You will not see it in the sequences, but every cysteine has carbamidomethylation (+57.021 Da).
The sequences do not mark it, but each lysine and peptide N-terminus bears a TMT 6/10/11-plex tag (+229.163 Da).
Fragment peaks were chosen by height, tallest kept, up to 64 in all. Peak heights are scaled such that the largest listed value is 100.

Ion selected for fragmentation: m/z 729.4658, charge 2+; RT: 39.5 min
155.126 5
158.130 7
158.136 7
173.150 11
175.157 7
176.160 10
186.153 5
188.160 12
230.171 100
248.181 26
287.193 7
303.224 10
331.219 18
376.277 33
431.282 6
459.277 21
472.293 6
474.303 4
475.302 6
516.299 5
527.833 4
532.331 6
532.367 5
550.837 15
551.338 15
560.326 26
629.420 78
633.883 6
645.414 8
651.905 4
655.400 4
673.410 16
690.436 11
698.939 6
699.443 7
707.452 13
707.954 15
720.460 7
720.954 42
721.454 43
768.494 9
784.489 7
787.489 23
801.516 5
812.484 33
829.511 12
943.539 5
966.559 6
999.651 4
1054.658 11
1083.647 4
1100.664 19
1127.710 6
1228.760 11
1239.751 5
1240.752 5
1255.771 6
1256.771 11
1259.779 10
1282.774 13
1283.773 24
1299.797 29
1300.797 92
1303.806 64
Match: TQTLRPGVK, probability 0.99
Mods: only the fixed ones
Elemental formula: C59[13C]8H118N16[15N]2O17
Calculated mass: 1456.9131 Da
Matched intensity: 47%
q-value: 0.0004
Specificity: one end was not made by the enzyme
Order taken from the database: G7-V8
What each peak is: 230.171 = whole tag, 303.224 = a1, 331.219 = b1, 376.277 = y1, 431.282 = a2, 459.277 = b2, 532.331 = a3, 532.367 = y3, 560.326 = b3, 629.420 = y4, 645.414 = a4, 655.400 = b4-H2O, 673.410 = b4, 720.460 = precursor-H2O 2+, 720.954 = precursor-NH3 2+, 721.454 = precursor-NH3 2+ isotope, 768.494 = y5-NH3, 801.516 = a5, 812.484 = b5-NH3, 829.511 = b5, 966.559 = b7-NH3, 999.651 = y7, 1127.710 = y8

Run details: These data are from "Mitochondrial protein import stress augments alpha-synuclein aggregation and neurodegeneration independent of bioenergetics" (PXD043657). Species sampled: Mus musculus. Sample details: material: spinal cord, Triton X-100 insoluble fraction; extract: 0.5% Triton X-100 insoluble fraction. The sample was digested using trypsin. Acquisition instrument: Orbitrap Fusion Lumos.